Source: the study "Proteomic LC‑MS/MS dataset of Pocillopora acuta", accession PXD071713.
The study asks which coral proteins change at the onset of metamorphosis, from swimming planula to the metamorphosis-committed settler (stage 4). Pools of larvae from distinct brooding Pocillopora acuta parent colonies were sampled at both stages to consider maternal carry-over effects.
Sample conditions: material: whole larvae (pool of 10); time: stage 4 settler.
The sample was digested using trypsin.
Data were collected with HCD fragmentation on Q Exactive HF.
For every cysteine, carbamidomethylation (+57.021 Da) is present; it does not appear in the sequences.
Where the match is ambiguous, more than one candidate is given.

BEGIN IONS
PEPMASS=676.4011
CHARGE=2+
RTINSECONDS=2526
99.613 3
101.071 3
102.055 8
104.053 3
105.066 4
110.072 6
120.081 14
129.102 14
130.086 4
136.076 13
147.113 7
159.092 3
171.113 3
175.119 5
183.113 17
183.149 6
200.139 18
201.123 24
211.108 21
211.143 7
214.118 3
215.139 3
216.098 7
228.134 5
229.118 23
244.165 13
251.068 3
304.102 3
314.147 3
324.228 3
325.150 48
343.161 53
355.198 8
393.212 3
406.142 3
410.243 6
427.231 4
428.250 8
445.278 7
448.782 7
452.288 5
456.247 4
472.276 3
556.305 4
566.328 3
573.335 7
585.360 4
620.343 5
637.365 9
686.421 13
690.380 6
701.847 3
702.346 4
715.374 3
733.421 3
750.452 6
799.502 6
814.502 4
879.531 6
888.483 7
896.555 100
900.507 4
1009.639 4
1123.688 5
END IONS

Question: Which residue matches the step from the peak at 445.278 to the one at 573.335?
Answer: The spacing comes out at 128.057. That corresponds to glutamine (Q), residue mass 128.059.

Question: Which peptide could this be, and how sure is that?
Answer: EVNIPILQNALK
Conf.: 99%

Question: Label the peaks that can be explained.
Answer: 896.555: y8, 343.161: b3, 325.150: b3-H2O, 201.123: a2, 229.118: b2, 211.108: b2-H2O, 200.139: internal NI-CO, 129.102: y1-H2O, 686.421: y6, 637.365: internal PILQNA, 102.055: a1, 428.250: y4-NH3, 448.782: y8++, 211.143: internal IP, 147.113: y1, 445.278: y4, 573.335: y5, 183.149: internal IP-CO, 879.531: y8-NH3, 799.502: y7, 228.134: internal NI, 452.288: internal PILQ, 1123.688: y10, 1009.639: y9, 456.247: b4, 427.231: internal LQNA, 130.086: y1-NH3, 556.305: y5-NH3, 214.118: internal VN, 566.328: internal PILQN, 324.228: internal IPI, 101.071: Imm-Q, 314.147: internal QNA

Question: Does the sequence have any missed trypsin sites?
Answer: There are none.

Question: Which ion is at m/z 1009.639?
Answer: m/z 1009.639 corresponds to y9, i.e. the last 9 residues (IPILQNALK), charge 1+.